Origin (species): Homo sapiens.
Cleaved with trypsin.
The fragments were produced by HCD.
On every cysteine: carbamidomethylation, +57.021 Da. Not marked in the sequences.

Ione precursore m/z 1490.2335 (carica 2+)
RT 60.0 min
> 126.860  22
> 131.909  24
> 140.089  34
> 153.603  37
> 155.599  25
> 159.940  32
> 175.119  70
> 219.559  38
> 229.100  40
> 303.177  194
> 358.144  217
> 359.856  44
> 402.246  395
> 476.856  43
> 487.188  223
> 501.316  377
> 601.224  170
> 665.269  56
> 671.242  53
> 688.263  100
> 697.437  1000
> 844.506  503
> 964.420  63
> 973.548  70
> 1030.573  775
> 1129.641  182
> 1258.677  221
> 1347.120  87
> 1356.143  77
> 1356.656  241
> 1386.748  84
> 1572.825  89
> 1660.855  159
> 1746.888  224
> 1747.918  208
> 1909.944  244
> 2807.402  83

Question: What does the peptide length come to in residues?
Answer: It contains 26 residues.

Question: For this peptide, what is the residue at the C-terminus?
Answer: R, that is, arginine.

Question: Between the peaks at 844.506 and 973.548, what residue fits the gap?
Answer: The spacing comes out at 129.042. That corresponds to glutamate (E), residue mass 129.043.

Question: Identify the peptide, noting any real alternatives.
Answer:
1. GLVPMEENSIYSSWQEVGEFPVVVQR: 99%

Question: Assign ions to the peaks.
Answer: y1 at 175.12 | int(PM) at 229.10 | y2 at 303.18 | int(PME) at 358.14 | y3 at 402.25 | int(PMEE) at 487.19 | y4 at 501.32 | int(PMEENS) at 688.26 | y6 at 697.44 | y7 at 844.51 | y8 at 973.55 | y9 at 1030.57 | y10 at 1129.64 | y11 at 1258.68 | y23-NH3 2+ at 1347.12 | y12 at 1386.75 | y13 at 1572.83 | y15 at 1746.89 | y16 at 1909.94

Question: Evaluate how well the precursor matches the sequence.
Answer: The theoretical m/z is 1490.2315, which gives an error of +1.4 ppm.